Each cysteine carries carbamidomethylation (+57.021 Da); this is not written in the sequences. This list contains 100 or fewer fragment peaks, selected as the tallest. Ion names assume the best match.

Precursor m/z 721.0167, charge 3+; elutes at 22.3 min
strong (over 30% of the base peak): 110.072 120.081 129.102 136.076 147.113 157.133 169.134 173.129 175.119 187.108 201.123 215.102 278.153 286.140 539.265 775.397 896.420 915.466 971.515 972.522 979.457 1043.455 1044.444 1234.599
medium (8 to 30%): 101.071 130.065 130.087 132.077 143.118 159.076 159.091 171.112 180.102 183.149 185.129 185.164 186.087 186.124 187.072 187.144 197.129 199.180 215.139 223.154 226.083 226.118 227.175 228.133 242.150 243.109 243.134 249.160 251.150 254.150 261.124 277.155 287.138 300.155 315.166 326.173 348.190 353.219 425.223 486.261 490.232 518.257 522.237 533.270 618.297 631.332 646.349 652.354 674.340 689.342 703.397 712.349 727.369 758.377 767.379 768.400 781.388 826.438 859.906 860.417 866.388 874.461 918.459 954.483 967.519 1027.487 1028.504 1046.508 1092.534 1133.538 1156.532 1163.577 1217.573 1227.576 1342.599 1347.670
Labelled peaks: imm(Q) at 101.07, imm(H) at 110.07, imm(F) at 120.08, a2 at 173.13, y1 at 175.12, b2 at 201.12, b3 at 315.17, y4 at 518.26, y11^2 at 674.34, y6 at 768.40, y15^2 at 859.91, y7 at 915.47, b10 at 1028.50, y8 at 1046.51, y9 at 1133.54, y10 at 1234.60, y11 at 1347.67
Top candidate: SINQGEGQLTSMFHIEVDR
Conf.: near certain, 99%
Runners-up: none found
Theoretical neutral mass: 2160.0270 Da
Error: +0.6 ppm
Explained intensity: 22%
Protein match: Uncharacterized protein (VC_1492, Q9KRZ1)
Order taken from the database: S1-I2, G5-Q8, H14-I15, E16-D18

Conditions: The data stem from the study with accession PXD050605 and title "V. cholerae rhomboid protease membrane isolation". The biological material was derived from Vibrio cholerae O1 biovar El Tor str. N16961. Digestion of the proteins employed trypsin. The instrument in this experiment was Orbitrap Fusion Lumos.